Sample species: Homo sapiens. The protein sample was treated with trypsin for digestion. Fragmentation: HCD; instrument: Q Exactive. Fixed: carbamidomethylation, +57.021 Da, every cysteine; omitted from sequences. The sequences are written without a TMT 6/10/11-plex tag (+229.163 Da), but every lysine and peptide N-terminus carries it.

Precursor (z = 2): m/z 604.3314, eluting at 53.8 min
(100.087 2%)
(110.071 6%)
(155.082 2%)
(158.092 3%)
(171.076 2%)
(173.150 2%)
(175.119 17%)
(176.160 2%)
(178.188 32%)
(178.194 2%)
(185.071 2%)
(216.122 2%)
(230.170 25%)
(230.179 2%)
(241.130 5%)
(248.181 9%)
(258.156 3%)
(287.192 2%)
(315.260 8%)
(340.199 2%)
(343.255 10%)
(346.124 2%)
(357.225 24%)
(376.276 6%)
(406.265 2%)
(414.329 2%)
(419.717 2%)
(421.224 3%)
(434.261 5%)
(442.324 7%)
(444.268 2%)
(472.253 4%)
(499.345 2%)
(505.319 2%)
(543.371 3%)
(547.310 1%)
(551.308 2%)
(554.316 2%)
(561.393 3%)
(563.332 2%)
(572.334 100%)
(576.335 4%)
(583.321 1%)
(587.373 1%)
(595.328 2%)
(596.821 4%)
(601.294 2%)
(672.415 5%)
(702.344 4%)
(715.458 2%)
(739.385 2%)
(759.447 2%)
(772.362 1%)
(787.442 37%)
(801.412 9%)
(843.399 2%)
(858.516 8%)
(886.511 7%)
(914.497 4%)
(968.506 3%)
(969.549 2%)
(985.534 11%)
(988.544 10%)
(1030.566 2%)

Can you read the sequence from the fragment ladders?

For precursor m/z 604.3314 and charge 2+: neutral mass 1206.648 Da.

The b series is read from the N-terminus and starts from a proton (1.007):
b1 343.255: +342.248 = L/I with the terminal +229.16
b2 442.324: +99.069 = V
b3 543.371: +101.047 = T
b4 672.415: +129.044 = E
b5 787.442: +115.027 = D
b6 886.511: +99.069 = V
Beyond the last b ion, up to the whole peptide (MH+, less water): 303.13 = possibly M(+15.99) + R

The steps fix LVTEDV<gap 303.13>, where a mass stands for residues that they leave open. I and L are not distinguished.

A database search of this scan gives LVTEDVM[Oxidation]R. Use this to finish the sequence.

M[Oxidation]R weighs 303.137, for the gap of 303.13.
Its calculated mass is 1206.648 Da, and the precursor gives 1206.648.

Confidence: 0.99
Assigned peaks: {"158.09": "y(1)-NH3", "175.12": "y(1)", "230.17": "cleaved tag", "258.16": "y(2)-CH4SO", "315.26": "a(1)", "343.26": "b(1)", "346.12": "int TED", "357.23": "y(3)-CH4SO", "414.33": "a(2)", "421.22": "y(3)", "442.32": "b(2)", "472.25": "y(4)-CH4SO", "543.37": "b(3)", "572.33": "precursor-CH4SO^2+", "595.33": "precursor-H2O^2+", "601.29": "y(5)-CH4SO", "672.42": "b(4)", "702.34": "y(6)-CH4SO", "759.45": "a(5)", "787.44": "b(5)", "801.41": "y(7)-CH4SO", "858.52": "a(6)", "886.51": "b(6)", "969.55": "b(7)-CH4SO"}